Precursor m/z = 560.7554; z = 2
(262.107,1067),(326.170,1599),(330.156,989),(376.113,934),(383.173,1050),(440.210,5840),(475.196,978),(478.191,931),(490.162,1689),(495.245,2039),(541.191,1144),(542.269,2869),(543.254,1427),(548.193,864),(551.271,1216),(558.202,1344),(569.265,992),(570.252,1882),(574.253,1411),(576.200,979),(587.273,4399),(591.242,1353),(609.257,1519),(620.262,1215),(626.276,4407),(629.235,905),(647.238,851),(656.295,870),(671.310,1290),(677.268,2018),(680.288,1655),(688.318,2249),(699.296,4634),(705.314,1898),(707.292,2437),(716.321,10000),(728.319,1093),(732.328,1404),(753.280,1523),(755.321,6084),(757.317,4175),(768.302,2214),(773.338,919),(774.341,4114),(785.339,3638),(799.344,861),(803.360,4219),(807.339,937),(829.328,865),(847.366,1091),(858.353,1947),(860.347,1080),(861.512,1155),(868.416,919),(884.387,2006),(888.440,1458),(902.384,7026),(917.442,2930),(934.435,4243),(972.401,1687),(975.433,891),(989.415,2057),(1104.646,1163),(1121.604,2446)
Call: GEPLDNFESL 0.99
Mods: none | Precursor mass error: -10.9 ppm | Explained intensity: 45% | Cleavages seen: 5 of 9 | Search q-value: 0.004 | Protein's organism: Homo sapiens | Neutral mass: 1119.496 Da | Residues the ladder does not order: G1-E2, P3-N6
Peak assignments:
495.245,y4
934.435,y8
626.276,b6
773.338,b7
902.384,b8
989.415,b9
330.156,y3-H2O
707.292,y6-NH3
917.442,y8-NH3
609.257,b6-NH3
755.321,b7-H2O
884.387,b8-H2O
972.401,b9-NH3
326.170,internal-PLD
440.210,internal-PLDN
478.191,internal-NFES
587.273,internal-PLDNF
716.321,internal-PLDNFE

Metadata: Organism(s): Homo sapiens. Sample conditions: material: pleural effusion cells; clinical group: epithelioid malignant pleural mesothelioma; extract: HLA class I peptides (W6/32 immunoprecipitation). Peptides analyzed as is, no protease digest. The peptides were measured on Bruker Daltonics timsTOF series.